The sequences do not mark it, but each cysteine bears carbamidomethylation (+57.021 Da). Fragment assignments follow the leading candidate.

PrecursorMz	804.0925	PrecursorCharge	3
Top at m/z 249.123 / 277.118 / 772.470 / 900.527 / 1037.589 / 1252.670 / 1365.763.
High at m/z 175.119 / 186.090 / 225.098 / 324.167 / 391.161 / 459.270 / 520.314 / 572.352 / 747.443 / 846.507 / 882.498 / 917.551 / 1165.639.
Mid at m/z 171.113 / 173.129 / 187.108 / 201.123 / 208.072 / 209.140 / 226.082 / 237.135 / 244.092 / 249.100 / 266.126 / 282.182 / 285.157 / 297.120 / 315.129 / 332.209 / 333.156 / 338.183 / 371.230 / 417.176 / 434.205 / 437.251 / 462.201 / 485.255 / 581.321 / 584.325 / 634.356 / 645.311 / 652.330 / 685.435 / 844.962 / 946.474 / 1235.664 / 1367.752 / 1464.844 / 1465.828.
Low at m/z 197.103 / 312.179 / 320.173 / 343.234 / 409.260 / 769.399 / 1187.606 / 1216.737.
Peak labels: 171.113: internal LG, 173.129: internal LS-28, 175.119: y1, 197.103: internal SH-28, 201.123: internal LS, 209.140: internal HV-28, 225.098: internal SH, 226.082: internal EN-18, 237.135: internal HV, 244.092: internal EN, 249.123: a2, 266.126: internal QH, 277.118: b2, 285.157: internal LGN, 297.120: internal ENA-18, 315.129: internal ENA, 320.173: internal LSH-18, 324.167: internal SHV, 333.156: internal NAF, 338.183: internal LSH, 371.230: internal SLLG, 391.161: b3, 434.205: a4, 437.251: internal LSHV, 459.270: y4, 462.201: b4, 572.352: y5, 685.435: y6, 772.470: y7, 844.962: y15^2+, 900.527: y8, 1037.589: y9, 1165.639: y10, 1235.664: y11-17, 1252.670: y11, 1365.763: y12, 1464.844: y13
Best candidate: FENAFLSHVISQHQSLLGNIR
Est. probability: 0.99
PTMs: none
Chemical formula: C108H168N32O31
Explained intensity: 75%
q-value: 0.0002
Observed mass: 2409.256 Da

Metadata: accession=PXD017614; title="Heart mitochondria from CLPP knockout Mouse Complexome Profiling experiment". In terms of species, the sample is from Mus musculus. Complexome profiling of heart mitochondria from wild type and CLPP knockout mice to examine complex I assembly intermediates. Native complexes were separated by BN-PAGE and lanes cut into 60 slices. Recorded for this sample: material: heart mitochondria; extract: digitonin, BN-PAGE gel slices. The peptides result from digestion with trypsin. Instrument used: Q Exactive. Processing: isotope clusters collapsed and converted to charge 1; other peaks left as measured.